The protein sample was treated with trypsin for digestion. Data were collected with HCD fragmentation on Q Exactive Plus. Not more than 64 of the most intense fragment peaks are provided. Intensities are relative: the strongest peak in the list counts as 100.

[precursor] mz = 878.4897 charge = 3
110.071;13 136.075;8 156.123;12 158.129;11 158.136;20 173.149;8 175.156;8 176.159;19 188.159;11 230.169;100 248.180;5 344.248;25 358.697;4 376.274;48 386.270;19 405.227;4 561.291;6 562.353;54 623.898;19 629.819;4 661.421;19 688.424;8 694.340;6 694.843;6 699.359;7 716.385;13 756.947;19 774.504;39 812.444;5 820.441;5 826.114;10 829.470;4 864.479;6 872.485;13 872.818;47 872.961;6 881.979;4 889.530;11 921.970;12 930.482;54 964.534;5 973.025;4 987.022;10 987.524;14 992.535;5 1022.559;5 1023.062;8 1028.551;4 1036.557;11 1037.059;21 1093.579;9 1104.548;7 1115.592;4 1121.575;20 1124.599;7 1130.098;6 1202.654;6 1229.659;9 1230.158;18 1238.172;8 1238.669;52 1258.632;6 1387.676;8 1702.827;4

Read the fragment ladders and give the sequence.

Neutral precursor mass: 2632.447 Da, from m/z 878.4897 at charge 3+.

y series, read from the C-terminus, beginning at water plus a proton (19.018):
y1 376.274: +357.256 = K(+229.16)
y2 562.353: +186.079 = W
y3 661.421: +99.068 = V
y4 774.504: +113.083 = L/I
y5 889.530: +115.026 = D
The gap from the last y ion to the whole peptide (MH+) is 1743.92, which corresponds to an open gap

b ladder from the N-terminus, baseline proton = 1.007:
b1 386.270: +385.263 = R with the terminal +229.16
b 716.385: +330.115 = an open gap
b 829.470: +113.085 = L/I
b 992.535: +163.065 = Y
b 1121.575: +129.040 = E
b 1258.632: +137.057 = H
b 1387.676: +129.044 = E

The complement of y 889.530 lies 357.26 from b 1387.676: K(+229.16)

Together the steps give (tmt)-R[330.115]LYEHEK(tmt)DLVWK(tmt), with each open stretch written as its mass. L stands for leucine or isoleucine, which have the same mass.

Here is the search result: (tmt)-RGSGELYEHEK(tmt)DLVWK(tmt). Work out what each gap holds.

- GSGE: calculated 330.118, observed 330.115
Peptide mass: 2632.458 Da (calculated).

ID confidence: 99%
Ion assignments: {"110.071": "imm. H", "136.075": "imm. Y", "230.169": "tag ion", "358.697": "b5++", "376.274": "y1", "386.270": "b1", "561.291": "b8++", "562.353": "y2", "623.898": "y6++", "629.819": "b9++", "661.421": "y3", "688.424": "y7++", "694.340": "b10++", "694.843": "b10++ iso1", "699.359": "b5-NH3", "716.385": "b5", "756.947": "y8++", "774.504": "y4", "812.444": "b6-NH3", "829.470": "b6", "872.485": "precursor-H2O+++", "872.818": "precursor-NH3+++", "872.961": "b11++", "889.530": "y5", "921.970": "b12-NH3++", "930.482": "b12++", "964.534": "a7", "987.022": "b13++", "987.524": "b13++ iso1", "992.535": "b7", "1036.557": "b14++", "1037.059": "b14++ iso1", "1093.579": "a8", "1104.548": "b8-NH3", "1115.592": "y15-H2O++", "1121.575": "b8", "1124.599": "y15++", "1258.632": "b9", "1387.676": "b10"}